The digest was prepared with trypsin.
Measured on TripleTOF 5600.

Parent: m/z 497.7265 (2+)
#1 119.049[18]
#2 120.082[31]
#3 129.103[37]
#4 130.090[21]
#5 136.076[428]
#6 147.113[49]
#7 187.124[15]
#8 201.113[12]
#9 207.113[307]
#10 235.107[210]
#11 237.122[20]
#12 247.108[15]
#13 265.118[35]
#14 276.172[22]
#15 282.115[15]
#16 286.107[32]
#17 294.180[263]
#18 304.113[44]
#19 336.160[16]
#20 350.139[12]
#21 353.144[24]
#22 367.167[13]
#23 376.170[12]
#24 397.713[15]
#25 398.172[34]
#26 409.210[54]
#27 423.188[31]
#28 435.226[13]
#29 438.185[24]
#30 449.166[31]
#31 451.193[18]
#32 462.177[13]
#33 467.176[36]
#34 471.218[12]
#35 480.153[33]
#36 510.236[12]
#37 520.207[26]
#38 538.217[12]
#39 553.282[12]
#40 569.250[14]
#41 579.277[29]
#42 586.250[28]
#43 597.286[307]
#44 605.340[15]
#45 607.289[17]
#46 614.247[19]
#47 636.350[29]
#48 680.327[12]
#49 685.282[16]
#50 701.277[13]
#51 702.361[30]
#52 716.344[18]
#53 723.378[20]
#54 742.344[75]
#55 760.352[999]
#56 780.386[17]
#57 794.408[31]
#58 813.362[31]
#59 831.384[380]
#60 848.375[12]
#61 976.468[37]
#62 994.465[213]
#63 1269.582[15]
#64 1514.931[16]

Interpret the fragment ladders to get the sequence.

From precursor m/z 497.7265 and charge 2+, the neutral mass comes to 993.438 Da.

y ions: C-terminus first, starting mass water plus a proton (19.018):
y1 147.113: +128.095 = K
y2 294.180: +147.067 = F
y3 409.210: +115.030 = D
y5 597.286: +188.076 = a gap (could be G + M, or S + T, in either order)
y6 760.352: +163.066 = Y
y7 831.384: +71.032 = A
Last y ion to whole peptide (MH+): 163.06 = Y

Reading the b ions from the N-terminus, with a proton (1.007) as the start:
b2 235.107: +234.100 = a gap (could be A + Y, or F + S, or H + P, in either order)
b3 398.172: +163.065 = Y
b5 586.250: +188.078 = a gap (could be G + M, or S + T, in either order)
b6 701.277: +115.027 = D
Delta mass, final b ion to full peptide (MH+ minus water): 275.16 = a gap (could be F + K, in either order)

The steps fix YAY<188.078>DFK, where a mass stands for residues that they leave open.

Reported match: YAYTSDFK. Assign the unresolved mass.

The gap of 188.078 is TS, calculated 188.080.
Calculated mass 993.444 Da; observed 993.438 Da.

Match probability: 99%
Peaks accounted for:
  120.082 immonium F
  129.103 y1-H2O
  136.076 immonium Y
  147.113 y1
  207.113 a2
  235.107 b2
  237.122 internal YT-CO
  247.108 internal YT-H2O
  265.118 internal YT
  276.172 y2-H2O
  294.180 y2
  304.113 internal TSD
  398.172 b3
  409.210 y3
  423.188 internal AYTS
  467.176 internal YTSD
  579.277 y5-H2O
  586.250 b5
  597.286 y5
  701.277 b6
  742.344 y6-H2O
  760.352 y6
  831.384 y7